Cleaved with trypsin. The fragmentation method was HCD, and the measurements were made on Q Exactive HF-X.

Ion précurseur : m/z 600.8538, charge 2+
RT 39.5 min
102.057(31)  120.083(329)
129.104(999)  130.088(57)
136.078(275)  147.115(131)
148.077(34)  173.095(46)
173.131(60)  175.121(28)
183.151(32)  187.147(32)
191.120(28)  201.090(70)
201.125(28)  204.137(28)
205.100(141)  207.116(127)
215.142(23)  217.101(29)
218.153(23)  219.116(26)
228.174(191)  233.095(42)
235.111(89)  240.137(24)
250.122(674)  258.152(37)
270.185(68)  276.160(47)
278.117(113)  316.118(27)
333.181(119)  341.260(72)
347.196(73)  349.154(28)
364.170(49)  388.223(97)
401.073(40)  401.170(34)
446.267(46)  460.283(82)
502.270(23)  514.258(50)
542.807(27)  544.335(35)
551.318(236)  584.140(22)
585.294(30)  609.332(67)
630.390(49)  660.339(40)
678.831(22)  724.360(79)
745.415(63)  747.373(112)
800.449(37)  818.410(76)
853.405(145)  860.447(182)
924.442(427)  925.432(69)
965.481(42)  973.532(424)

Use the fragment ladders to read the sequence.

The precursor m/z of 600.8538 at charge 2+ translates to a neutral mass of 1199.693 Da.

y ions read from the C-terminal end; the starting point is water plus a proton (19.018):
y1 147.115: +128.097 = K
y2 276.160: +129.045 = E
y3 347.196: +71.036 = A
y4 460.283: +113.087 = L/I
y6 630.390: +170.107 = a mass that would fit A + V, or G + L/I
y7 745.415: +115.025 = D
y8 860.447: +115.032 = D
y9 973.532: +113.085 = L/I
Last y ion to whole peptide (MH+): 227.17 = a mass that would fit K + V

Take a proton (1.007) as the start and read the b series from the N-terminus:
b2 228.174: +227.167 = a mass that would fit K + V
b3 341.260: +113.086 = L/I

Result: (227.167 Da)LDD(170.107 Da)LAEK, incomplete where a mass is shown. Leu and Ile weigh the same, so both are written L.

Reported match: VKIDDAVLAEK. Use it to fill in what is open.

The gap of 227.167 is VK, calculated 227.163.
The gap of 170.107 is AV, calculated 170.106.
Total: 1199.676 Da calculated, 1199.693 Da from the precursor.

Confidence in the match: high
Marked peaks: 102.06 is immonium E | 129.10 is y1-H2O | 130.09 is y1-NH3 | 147.12 is y1 | 228.17 is b2 | 258.15 is y2-H2O | 276.16 is y2 | 341.26 is b3 | 347.20 is y3 | 401.17 is int DDAV | 460.28 is y4 | 542.81 is y10-NH3++ | 551.32 is y10++ | 630.39 is y6 | 745.42 is y7 | 860.45 is y8 | 973.53 is y9
Probable second peptide in the scan: FSFASSANPSGK/2 at m/z 600.30, with 204.14 is y2 | 235.11 is b2 | 388.22 is y4 | 502.27 is y5 | 660.34 is y7 | 747.37 is y8 | 818.41 is y9 | 965.48 is y10